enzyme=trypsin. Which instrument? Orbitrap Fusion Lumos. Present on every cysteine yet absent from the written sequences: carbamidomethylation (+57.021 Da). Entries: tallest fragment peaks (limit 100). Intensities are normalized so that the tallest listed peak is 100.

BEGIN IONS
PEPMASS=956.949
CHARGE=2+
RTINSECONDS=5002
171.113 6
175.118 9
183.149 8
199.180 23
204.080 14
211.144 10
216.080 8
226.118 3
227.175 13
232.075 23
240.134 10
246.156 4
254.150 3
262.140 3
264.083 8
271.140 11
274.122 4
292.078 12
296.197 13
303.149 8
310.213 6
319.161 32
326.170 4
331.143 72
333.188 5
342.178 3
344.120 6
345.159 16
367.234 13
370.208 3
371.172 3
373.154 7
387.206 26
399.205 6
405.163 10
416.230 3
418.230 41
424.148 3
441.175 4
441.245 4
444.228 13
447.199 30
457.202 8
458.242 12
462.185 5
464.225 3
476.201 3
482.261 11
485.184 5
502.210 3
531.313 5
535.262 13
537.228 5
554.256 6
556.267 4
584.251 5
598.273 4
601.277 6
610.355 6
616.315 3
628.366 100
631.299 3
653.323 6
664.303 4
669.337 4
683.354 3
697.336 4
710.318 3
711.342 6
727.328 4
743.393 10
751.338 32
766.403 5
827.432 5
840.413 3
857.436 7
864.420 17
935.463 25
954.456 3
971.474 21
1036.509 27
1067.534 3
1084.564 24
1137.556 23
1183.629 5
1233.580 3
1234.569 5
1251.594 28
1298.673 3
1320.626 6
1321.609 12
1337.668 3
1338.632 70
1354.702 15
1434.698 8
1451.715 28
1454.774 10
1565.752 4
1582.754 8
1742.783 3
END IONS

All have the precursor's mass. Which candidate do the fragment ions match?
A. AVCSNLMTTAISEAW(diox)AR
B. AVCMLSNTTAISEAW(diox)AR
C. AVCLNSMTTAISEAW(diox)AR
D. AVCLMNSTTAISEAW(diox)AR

(B)
A count of matched b and y ions gives 14 for A, 18 for B, 15 for C and 16 for D.

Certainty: 0.90
Peaks accounted for: 171.113 = b2, 175.118 = y1, 246.156 = y2, 303.149 = a3, 331.143 = b3, 405.163 = internal-CML, 447.199 = y3-NH3, 462.185 = b4, 464.225 = y3, 535.262 = y4, 664.303 = y5, 751.338 = y6, 864.420 = y7, 935.463 = y8, 1036.509 = y9, 1137.556 = y10, 1233.580 = y11-H2O, 1234.569 = y11-NH3, 1251.594 = y11, 1320.626 = y12-H2O, 1321.609 = y12-NH3, 1338.632 = y12, 1434.698 = y13-NH3, 1451.715 = y13, 1582.754 = y14, 1742.783 = y15